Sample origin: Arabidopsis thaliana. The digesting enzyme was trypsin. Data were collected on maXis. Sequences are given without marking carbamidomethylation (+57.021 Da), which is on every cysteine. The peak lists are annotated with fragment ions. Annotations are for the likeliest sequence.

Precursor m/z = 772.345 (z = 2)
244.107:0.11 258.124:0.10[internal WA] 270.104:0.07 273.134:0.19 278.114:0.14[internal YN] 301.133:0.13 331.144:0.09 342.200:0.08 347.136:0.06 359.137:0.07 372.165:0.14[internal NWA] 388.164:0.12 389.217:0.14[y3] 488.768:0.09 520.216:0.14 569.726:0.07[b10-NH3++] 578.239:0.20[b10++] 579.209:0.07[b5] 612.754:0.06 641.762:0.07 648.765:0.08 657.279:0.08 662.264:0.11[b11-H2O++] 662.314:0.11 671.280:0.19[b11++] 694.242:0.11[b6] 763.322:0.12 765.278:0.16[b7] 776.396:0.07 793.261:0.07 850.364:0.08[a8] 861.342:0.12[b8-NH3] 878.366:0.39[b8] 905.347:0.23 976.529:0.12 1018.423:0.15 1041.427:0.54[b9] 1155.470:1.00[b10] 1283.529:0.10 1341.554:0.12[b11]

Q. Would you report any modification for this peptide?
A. No, none to report.

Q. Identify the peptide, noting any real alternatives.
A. NPDDHDALYNWAL, probability 99%